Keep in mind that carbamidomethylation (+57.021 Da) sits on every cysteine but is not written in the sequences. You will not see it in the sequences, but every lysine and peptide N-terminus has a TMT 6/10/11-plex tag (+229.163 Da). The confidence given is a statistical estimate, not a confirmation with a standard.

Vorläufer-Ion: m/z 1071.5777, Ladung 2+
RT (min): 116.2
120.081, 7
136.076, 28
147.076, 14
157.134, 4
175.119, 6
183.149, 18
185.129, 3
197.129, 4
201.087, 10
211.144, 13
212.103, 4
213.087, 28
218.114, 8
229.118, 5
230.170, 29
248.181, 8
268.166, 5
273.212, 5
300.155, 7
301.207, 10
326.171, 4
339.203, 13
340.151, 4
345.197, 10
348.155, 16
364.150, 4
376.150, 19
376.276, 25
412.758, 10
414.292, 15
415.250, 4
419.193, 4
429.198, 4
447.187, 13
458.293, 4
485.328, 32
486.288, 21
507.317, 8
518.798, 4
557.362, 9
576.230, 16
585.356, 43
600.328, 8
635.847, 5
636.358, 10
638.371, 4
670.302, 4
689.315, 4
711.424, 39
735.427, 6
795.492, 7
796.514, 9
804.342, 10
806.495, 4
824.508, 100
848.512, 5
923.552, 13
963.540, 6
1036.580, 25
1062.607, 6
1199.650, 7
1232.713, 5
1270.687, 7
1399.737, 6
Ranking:
1) AIAPELPDYAELDAILAQ: almost certain
PTMs: only the fixed ones
Monoisotopic mass: 2141.1459 Da
Precursor error: -2.4 ppm
Matched intensity: 53%
Residues whose order the peaks leave open: P4-E5, P7-D8, L12-L16
Ions assigned: 147.076 = y1; 218.114 = y2; 301.207 = b1; 414.292 = b2; 485.328 = b3; 711.424 = b5; 824.508 = b6; 1036.580 = b8; 1199.650 = b9; 1270.687 = b10; 1399.737 = b11; 201.087 = y2-NH3; 806.495 = b6-H2O; 273.212 = a1; 796.514 = a6; 300.155 = internal LDA; 326.171 = internal LPD; 364.150 = internal YAE; 376.150 = internal PDY; 429.198 = internal AELD; 447.187 = internal PDYA; 576.230 = internal PDYAE; 689.315 = internal PDYAEL; 136.076 = imm. Y; 230.170 = cleaved tag
Likely also present: ANAVPIQIPIGAESDFQGIVDLVEMK [z=3] - 376.276 = y1; 415.250 = b2; 486.288 = b3; 507.317 = y2; 585.356 = b4; 636.358 = y3; 735.427 = y4; 795.492 = b6; 848.512 = y5; 923.552 = b7; 963.540 = y6; 1062.607 = y7; 1232.713 = y9

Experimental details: Derived from Synechococcus elongatus PCC 7942 = FACHB-805. Conditions of this sample: strain: PCC 7942. Peptides were generated by digestion with trypsin. For these measurements the instrument was Q Exactive HF.